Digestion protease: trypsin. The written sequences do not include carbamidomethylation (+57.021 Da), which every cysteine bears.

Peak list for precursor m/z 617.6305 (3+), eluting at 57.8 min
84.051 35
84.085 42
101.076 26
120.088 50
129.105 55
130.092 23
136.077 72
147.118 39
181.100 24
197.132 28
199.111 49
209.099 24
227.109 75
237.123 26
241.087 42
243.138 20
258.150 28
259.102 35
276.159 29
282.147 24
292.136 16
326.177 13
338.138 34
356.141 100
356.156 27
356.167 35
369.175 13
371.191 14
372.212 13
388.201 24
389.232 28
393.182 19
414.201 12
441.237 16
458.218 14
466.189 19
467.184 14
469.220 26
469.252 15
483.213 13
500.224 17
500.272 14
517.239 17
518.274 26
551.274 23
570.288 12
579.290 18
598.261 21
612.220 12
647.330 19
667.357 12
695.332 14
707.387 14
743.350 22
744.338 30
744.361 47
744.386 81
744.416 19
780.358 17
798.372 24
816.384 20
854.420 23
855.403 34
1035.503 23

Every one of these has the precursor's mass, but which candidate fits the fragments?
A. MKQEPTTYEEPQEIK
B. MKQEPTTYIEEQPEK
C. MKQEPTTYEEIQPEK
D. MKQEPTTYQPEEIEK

(D)
Ion types: b and y; matched: 5 for A, 5 for B, 5 for C and 9 for D.

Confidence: 99%
Peak assignments: 276.16 [y2], 389.23 [y3], 518.27 [y4], 647.33 [y5], 744.39 [y6], 1035.50 [y8], 388.20 [b3], 517.24 [b4], 816.38 [b7], 258.15 [y2-18], 372.21 [y3-17], 500.27 [y4-18], 854.42 [y7-18], 855.40 [y7-17], 500.22 [b4-17], 798.37 [b7-18], 136.08 [imm. Y]